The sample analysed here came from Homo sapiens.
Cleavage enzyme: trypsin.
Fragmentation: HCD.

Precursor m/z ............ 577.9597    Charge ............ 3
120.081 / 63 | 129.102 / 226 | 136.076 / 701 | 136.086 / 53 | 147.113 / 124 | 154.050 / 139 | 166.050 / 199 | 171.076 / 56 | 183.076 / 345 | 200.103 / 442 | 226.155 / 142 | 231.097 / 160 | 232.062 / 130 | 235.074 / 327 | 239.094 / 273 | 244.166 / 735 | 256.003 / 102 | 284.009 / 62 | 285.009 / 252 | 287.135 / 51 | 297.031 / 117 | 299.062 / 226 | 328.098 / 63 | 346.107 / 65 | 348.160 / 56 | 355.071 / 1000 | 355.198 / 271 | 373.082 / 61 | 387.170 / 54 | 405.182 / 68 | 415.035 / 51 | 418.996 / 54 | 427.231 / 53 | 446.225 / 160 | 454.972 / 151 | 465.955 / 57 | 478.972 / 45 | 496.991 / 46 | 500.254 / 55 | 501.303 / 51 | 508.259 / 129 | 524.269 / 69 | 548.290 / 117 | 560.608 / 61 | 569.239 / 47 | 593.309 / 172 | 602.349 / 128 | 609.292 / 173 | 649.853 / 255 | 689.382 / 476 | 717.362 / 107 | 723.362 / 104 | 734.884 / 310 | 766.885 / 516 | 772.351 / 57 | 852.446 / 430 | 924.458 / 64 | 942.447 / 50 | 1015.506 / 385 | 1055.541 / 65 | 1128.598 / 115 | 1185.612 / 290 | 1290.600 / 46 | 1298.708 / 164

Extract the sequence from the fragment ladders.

Neutral mass 1730.857 Da (precursor m/z 577.9597, 3+).

y ladder, starting at 19.018 for water plus a proton, read from the C-terminus:
y1 147.113: +128.095 = K
y2 244.166: +97.053 = P
y4 501.303: +257.137 = a mass that would fit E + K, or R + T
y5 602.349: +101.046 = T
y6 689.382: +87.033 = S
y7 852.446: +163.064 = Y
y8 1015.506: +163.060 = Y
y9 1128.598: +113.092 = L/I
y10 1185.612: +57.014 = G
y11 1298.708: +113.096 = L/I
The gap from the last y ion to the whole peptide (MH+) is 433.16, which corresponds to a stretch that the mass alone does not identify

b-ion series, N-terminus onward, starting at 1.007 (a proton):
b2 200.103: +199.096 = a mass that would fit A + Q
b3 287.135: +87.032 = S
b(n) 717.362: +430.227 = a stretch that the mass alone does not identify

The complement of y 1298.708 lies 147.03 from b 287.135: M(+15.99)

That gives <199.096>SM[+15.9949]LGLYYST<257.137>PK; these steps do not settle the rest. L = Leu or Ile.

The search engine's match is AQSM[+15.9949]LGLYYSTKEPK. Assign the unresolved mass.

- AQ: calculated 199.096, observed 199.096
- KE: calculated 257.138, observed 257.137
Whole peptide: calculated 1730.855 Da, measured 1730.857.

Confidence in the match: 0.99
Ion assignments:
  129.102 y1-H2O
  136.076 Y immonium
  147.113 y1
  183.076 b2-NH3
  200.103 b2
  226.155 y2-H2O
  235.074 internal-SM[+15.9949]
  244.166 y2
  287.135 b3
  348.160 internal-SM[+15.9949]L
  355.198 y3-H2O
  405.182 internal-SM[+15.9949]LG
  446.225 internal-STKE
  501.303 y4
  508.259 y8 2+
  593.309 y10 2+
  602.349 y5
  649.853 y11 2+
  689.382 y6
  717.362 b7
  723.362 y12 2+
  734.884 y13-CH4SO 2+
  766.885 y13 2+
  852.446 y7
  1015.506 y8
  1128.598 y9
  1185.612 y10
  1298.708 y11